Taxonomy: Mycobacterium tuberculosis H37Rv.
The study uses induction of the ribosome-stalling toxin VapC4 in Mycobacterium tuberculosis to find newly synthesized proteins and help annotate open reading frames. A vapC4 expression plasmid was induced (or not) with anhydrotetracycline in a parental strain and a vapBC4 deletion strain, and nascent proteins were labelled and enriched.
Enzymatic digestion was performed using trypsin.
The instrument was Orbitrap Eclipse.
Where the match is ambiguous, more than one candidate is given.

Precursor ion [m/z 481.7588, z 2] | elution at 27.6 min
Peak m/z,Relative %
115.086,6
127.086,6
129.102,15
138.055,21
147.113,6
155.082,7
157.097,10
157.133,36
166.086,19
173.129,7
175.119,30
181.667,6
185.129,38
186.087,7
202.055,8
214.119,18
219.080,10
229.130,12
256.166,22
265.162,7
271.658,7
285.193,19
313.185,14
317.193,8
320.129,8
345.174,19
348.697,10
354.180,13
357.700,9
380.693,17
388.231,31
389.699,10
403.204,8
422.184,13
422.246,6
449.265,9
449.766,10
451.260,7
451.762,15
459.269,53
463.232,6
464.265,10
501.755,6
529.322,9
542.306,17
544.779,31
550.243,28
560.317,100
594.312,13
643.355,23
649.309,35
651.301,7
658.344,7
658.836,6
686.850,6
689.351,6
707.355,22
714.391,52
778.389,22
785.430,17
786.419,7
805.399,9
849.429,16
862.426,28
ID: LAAM[+15.9949]TAAAAR
ID confidence: confident
Alternatives: none in contention
Modified residues: oxidation on M4
Elemental formula: C39H71N13O13S
Precursor error: +1.6 ppm
Matched intensity: 57%
Bond coverage: 8 of 9
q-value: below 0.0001
From protein: UDP-N-acetylglucosamine--N-acetylmuramyl-(pentapeptide) pyrophosphoryl-undecaprenol N-acetylglucosamine transferase (murG, P9WJK9)
Location: 374-383
Stretches of unproven order: none
Fragment matches:
y6: 560.32
y5: 459.27
y8-CH4SO: 714.39
b2: 185.13
a2: 157.13
y4: 388.23
y1: 175.12
y7-CH4SO: 643.36
b3: 256.17
y8: 778.39
y7: 707.36
y7-H2O²⁺: 345.17
y9-CH4SO: 785.43
y6-H2O: 542.31
y8-H2O²⁺: 380.69
y9: 849.43
y7²⁺: 354.18
y2-NH3: 229.13
y8²⁺: 389.70
int AM[+15.9949]: 219.08
y8-CH4SO²⁺: 357.70
y3: 317.19
b4: 403.20
int AM[+15.9949]T: 320.13
y6-H2O²⁺: 271.66
y7-H2O: 689.35
Likely co-fragmented peptide: VGGVVQSC[+57.0215]R [z=2] - b2 157.10, b3 214.12, y3 422.18, y4 550.24, y5 649.31, y7 805.40, y8 862.43